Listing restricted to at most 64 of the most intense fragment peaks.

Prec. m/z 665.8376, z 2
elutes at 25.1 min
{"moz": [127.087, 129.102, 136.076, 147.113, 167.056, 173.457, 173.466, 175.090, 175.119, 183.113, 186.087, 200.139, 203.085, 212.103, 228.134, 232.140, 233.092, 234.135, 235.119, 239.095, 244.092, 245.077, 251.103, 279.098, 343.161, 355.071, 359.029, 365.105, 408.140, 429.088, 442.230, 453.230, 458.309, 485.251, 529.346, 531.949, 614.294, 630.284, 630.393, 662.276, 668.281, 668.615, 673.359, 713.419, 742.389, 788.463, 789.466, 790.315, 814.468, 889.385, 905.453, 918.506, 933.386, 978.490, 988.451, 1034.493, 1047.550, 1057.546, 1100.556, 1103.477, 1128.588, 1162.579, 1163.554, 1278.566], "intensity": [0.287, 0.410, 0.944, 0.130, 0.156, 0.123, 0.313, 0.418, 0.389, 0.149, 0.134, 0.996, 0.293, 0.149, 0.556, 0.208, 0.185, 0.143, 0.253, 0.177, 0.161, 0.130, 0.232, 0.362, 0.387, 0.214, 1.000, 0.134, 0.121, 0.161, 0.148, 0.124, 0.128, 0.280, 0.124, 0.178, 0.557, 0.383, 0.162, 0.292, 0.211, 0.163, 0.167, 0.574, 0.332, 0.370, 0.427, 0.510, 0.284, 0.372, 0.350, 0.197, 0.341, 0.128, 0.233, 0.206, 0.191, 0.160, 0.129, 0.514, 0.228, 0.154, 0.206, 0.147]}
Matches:
- AMANETPVGLEAK (0.85)
- another sequence or form (0.15)
Precursor mass error: +0.6 ppm
Explained intensity: 19%
Bonds covered: 5 of 12
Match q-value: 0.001
Precursor neutral mass: 1329.661 Da
Order not shown by the fragments: A1-M2, N4-E5, P7-A12
Ion assignments: y1-H2O = 129.102 | y1 = 147.113 | a2 = 175.090 | y2-H2O = 200.139 | b2 = 203.085 | y7 = 713.419 | y8 = 814.468 | y10 = 1057.546 | y11 = 1128.588

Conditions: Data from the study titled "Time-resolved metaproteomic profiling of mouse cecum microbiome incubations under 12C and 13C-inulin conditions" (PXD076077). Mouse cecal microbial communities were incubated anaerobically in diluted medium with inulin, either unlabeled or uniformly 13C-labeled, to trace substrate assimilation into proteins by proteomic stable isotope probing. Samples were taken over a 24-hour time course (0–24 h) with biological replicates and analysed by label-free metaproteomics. The proteins underwent trypsin digestion. The peptide ions were fragmented by HCD; the mass spectrometer was Orbitrap Fusion.